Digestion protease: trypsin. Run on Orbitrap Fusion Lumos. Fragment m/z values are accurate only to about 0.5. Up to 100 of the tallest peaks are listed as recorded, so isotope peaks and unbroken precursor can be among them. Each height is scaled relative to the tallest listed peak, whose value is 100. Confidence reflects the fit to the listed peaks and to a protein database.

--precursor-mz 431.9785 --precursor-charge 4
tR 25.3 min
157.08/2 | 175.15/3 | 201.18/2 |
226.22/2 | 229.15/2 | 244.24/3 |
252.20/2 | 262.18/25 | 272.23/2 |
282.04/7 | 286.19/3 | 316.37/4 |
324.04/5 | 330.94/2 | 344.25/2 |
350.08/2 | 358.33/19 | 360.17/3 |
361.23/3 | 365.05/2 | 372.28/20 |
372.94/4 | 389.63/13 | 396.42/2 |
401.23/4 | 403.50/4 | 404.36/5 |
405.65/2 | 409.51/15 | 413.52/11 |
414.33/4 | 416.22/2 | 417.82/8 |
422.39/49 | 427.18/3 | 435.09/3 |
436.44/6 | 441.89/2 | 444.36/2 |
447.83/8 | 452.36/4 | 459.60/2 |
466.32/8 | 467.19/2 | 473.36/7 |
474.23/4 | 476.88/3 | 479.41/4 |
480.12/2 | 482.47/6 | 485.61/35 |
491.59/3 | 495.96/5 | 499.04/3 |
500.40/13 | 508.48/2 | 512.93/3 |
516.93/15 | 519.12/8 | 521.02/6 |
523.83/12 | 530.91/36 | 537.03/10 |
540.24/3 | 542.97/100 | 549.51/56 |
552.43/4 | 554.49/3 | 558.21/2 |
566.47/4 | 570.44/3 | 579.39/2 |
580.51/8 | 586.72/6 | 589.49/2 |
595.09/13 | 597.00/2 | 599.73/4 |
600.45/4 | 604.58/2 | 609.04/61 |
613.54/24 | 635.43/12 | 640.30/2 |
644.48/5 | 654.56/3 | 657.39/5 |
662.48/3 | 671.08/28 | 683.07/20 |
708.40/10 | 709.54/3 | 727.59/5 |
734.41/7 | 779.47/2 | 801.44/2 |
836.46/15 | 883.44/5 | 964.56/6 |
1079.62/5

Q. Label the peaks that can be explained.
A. 175.15 y1, 262.18 y2, 372.28 y6^2, 549.51 y10^2, 613.54 y11^2, 409.51 y11^3, 671.08 y12^2, 523.83 y14^3, 542.97 y15^3, 272.23 b3, 500.40 b5, 836.46 b9-17, 485.61 y8^2 or y13^3

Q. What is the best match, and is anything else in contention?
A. VGDLDKGAPELRPDSR - firm

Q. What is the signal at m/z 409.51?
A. mz=409.51; ion=y11^3; description=the last 11 residues (KGAPELRPDSR), charge 3+